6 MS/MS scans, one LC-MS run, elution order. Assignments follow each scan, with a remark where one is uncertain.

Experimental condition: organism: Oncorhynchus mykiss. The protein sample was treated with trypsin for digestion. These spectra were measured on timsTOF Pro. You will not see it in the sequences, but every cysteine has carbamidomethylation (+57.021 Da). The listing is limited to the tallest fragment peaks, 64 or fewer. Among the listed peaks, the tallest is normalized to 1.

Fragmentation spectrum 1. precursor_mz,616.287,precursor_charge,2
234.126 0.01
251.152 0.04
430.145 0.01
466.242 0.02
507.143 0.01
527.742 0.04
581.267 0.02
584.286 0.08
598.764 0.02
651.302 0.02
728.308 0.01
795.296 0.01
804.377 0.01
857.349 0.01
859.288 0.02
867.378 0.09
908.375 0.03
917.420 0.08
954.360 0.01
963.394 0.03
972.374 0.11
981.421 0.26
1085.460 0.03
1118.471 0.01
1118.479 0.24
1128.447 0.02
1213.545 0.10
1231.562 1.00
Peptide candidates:
  LHNTDM[+15.9949]EDIK (confidence 99%)
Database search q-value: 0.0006
Assignments:
251.152 b2
466.242 b4
507.143 int(DM[+15.9949]ED)
581.267 b5
584.286 parent-CH4SO++
651.302 y5
728.308 b6
857.349 b7
867.378 y7
908.375 b8-CH4SO
917.420 y8-CH4SO
954.360 b8-H2O
972.374 b8
981.421 y8
1085.460 b9
1118.479 y9
1231.562 parent

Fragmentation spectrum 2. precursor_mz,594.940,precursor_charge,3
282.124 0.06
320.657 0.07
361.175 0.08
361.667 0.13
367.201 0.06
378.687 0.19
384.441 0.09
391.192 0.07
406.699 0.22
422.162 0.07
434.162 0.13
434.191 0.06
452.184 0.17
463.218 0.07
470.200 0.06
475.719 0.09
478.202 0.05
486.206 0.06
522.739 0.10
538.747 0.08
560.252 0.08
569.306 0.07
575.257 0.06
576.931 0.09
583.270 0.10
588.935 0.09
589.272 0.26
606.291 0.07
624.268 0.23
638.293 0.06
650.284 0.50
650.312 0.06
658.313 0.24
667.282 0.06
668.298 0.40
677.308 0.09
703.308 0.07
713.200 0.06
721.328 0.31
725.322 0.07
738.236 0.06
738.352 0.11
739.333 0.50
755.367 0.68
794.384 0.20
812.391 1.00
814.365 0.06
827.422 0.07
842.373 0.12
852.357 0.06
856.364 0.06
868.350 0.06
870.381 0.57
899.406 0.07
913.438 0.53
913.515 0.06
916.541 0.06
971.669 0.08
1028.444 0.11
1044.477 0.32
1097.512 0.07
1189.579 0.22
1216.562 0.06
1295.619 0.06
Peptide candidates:
  HSGSTPTAMTGPSADHTK (confidence 99%)
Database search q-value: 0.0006
Assignments:
282.124 b3
320.657 y6-H2O++
406.699 y8++
452.184 b5-H2O
470.200 b5
522.739 y10++
588.935 parent-H2O+++
589.272 parent-NH3+++
650.284 b7-H2O
658.313 y6
668.298 b7
721.328 b8-H2O
738.352 y7-NH3
739.333 b8
755.367 y7
794.384 y8-H2O
812.391 y8
814.365 y17-H2O++
852.357 b9-H2O
870.381 b9
913.438 y9
1028.444 b11
1044.477 y10
1097.512 y11-H2O
1216.562 y12
1295.619 y13-H2O

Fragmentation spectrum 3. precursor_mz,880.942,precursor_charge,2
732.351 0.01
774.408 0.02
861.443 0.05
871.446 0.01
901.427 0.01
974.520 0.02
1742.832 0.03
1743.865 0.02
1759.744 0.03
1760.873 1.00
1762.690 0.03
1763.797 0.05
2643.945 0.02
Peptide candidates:
  VQAQCAEISQLQTER (confidence 60%)
Assignments:
774.408 y6
861.443 y7
974.520 y8

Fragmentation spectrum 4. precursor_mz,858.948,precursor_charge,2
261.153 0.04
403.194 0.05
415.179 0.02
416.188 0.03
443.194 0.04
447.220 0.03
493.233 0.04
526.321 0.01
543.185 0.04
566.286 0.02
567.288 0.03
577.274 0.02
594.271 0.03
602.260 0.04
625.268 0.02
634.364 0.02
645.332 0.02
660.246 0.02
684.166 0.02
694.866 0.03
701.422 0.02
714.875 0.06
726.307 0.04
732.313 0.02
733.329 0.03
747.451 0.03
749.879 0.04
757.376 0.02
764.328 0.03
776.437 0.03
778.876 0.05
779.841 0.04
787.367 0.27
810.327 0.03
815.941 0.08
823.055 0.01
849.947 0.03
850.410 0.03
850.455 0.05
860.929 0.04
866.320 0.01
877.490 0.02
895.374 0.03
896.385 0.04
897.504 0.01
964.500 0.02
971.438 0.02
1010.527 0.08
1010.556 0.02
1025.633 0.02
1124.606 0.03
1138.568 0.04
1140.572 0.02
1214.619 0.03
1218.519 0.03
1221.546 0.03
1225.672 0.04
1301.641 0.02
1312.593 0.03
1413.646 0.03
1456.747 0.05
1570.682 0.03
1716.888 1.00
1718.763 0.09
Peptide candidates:
  SLEYTIDGHVVLENK (confidence 90%)
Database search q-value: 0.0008
Assignments:
261.153 y2
493.233 b4
566.286 a5
594.271 b5
701.422 y6
749.879 y13-H2O++
849.947 parent-H2O++
850.455 parent-H2O++ isotope
877.490 y8-H2O
1010.527 y9
1214.619 b11
1456.747 b13
1716.888 parent

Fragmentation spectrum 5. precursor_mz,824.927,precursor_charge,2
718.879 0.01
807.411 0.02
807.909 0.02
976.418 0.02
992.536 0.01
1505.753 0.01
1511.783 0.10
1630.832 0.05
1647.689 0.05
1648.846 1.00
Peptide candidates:
  HHGPIDAETNLIFGK (confidence 60%)
Assignments:
992.536 y9
1511.783 y14
1648.846 parent

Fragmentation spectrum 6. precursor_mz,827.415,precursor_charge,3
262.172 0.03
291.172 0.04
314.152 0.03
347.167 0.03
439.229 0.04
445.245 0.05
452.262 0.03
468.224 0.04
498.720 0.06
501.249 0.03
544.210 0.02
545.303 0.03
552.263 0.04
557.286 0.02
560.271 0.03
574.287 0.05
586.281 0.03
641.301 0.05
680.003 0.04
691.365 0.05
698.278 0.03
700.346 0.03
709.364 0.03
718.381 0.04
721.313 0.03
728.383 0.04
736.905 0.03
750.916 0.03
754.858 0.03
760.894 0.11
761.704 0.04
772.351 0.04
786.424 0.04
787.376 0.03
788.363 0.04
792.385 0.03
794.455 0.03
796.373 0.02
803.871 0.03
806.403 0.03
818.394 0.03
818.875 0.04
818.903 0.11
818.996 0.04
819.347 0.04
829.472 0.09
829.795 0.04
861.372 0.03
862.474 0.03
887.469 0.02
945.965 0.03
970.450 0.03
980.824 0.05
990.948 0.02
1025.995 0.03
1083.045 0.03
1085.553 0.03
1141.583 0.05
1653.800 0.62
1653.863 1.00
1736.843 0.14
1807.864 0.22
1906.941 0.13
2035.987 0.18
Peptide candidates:
  LSMIEVATDGGVFGVNSAGHVYTR (confidence 90%)
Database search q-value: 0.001
Assignments:
314.152 b3-H2O
439.229 y3
445.245 b4
574.287 b5
760.894 y15++
818.394 y16++
1085.553 y10-H2O
1736.843 y17
1807.864 y18
1906.941 y19
2035.987 y20